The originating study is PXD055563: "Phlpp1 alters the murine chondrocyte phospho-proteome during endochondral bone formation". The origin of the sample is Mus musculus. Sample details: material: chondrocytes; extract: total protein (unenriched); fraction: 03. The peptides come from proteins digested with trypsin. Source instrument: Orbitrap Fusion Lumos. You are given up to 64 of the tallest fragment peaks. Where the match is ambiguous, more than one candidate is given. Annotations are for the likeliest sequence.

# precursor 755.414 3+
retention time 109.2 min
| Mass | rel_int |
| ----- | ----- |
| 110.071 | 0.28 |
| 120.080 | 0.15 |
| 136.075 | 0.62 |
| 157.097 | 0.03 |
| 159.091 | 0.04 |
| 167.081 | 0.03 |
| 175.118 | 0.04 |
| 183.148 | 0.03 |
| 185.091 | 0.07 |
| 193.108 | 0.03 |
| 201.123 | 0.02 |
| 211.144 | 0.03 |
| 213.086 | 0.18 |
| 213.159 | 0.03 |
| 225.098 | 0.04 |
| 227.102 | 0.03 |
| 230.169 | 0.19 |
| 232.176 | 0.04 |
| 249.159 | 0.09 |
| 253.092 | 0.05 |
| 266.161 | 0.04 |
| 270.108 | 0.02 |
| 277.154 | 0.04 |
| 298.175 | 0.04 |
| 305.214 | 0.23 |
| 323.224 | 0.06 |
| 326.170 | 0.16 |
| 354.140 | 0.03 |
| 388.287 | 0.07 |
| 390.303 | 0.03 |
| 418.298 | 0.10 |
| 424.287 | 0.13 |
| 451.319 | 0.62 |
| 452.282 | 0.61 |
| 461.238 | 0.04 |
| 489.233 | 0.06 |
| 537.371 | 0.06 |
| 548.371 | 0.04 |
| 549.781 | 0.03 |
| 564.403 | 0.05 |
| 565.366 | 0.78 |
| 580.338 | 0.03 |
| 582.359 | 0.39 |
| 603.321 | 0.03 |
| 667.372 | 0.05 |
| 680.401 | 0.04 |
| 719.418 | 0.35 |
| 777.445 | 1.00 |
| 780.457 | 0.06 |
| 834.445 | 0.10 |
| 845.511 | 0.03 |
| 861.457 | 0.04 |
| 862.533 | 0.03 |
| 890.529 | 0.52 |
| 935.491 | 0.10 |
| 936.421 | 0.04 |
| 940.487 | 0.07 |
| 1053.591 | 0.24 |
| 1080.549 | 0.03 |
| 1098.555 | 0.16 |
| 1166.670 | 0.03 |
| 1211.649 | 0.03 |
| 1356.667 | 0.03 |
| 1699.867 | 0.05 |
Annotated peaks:
451.319 → y1 +K(+304.21)
582.359 → y2 +M
719.418 → y3 +H
834.445 → y4 +D
935.491 → y5 +T
1098.555 → y6 +Y
549.781 → y6^2
1211.649 → y7 +I
1699.867 → y11
452.282 → b1 +(+304.21)-F
565.366 → b2 +I
777.445 → b4 +PD
890.529 → b5 +I
1053.591 → b6 +Y
1166.670 → b7 +I
1080.549 → y6-18
424.287 → a1
537.371 → a2
862.533 → a5
183.148 → internal IP-28
185.091 → internal PD-28
211.144 → internal IP
213.086 → internal PD
225.098 → internal DH-28
249.159 → internal IY-28
253.092 → internal DH
277.154 → internal IY
326.170 → internal IPD
354.140 → internal TDH
489.233 → internal PDIY
110.071 → immonium H
120.080 → immonium F
136.075 → immonium Y
305.214 → intact tag
Top candidate: (+304.21)-FIPDIYIYTDHMK(+304.21)
Assignment confidence: 99%
Runners-up: none in contention
Modifications: a TMTpro tag on the N-terminus and a TMTpro tag on K13
Intensity explained: 84%
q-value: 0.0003
Protein's organism: Mus musculus
Precursor neutral mass: 2263.220 Da